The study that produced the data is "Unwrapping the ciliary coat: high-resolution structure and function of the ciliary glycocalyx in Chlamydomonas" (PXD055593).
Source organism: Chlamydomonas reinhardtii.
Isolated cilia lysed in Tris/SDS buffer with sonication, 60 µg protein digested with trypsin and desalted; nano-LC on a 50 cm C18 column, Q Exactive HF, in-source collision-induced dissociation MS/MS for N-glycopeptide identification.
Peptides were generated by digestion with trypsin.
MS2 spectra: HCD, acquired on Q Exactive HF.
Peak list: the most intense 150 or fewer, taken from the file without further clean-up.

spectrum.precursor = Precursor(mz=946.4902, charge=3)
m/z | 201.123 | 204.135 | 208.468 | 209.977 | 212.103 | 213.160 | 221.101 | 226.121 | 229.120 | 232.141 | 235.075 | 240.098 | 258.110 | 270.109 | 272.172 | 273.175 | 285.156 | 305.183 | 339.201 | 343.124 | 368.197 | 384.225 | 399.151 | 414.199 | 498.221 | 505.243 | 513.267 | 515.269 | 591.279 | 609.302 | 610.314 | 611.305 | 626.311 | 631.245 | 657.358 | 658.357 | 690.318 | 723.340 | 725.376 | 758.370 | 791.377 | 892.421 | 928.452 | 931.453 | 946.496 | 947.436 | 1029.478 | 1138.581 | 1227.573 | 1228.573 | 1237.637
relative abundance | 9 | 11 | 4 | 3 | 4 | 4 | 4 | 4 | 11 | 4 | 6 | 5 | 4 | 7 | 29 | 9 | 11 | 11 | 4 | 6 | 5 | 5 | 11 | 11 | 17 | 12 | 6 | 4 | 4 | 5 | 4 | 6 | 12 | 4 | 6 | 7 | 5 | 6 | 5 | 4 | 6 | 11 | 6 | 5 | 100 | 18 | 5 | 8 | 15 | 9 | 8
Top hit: VEQGVVKPGDEVIFLPTHTTANPCTGK (secure, 99%)
PTMs: none | Theoretical neutral mass: 2836.4429 Da | Mass error: +2.1 ppm | Share of listed intensity explained: 63% | Bond coverage: 13 of 26 | Stretches of unproven order: V1-E2, Q3-G4, V6-E11, I13-L15, P16-T17, A21-N22, P23-C24, G26-K27
Assigned peaks: 204.135 y2, 305.183 y3, 505.243 y5, 690.318 y7, 791.377 y8, 892.421 y9, 1029.478 y10, 1227.573 y12, 229.120 b2, 414.199 b4, 513.267 b5, 1138.581 b11, 1237.637 b12, 610.314 b12-H2O²⁺, 201.123 a2, 946.496 precursor³⁺, 270.109 internal-PGD, 285.156 internal-QGV, 384.225 internal-QGVV, 399.151 internal-PGDE, 498.221 internal-PGDEV, 609.302 internal-PTHTTA, 611.305 internal-PGDEVI, 1228.573 y12 M+1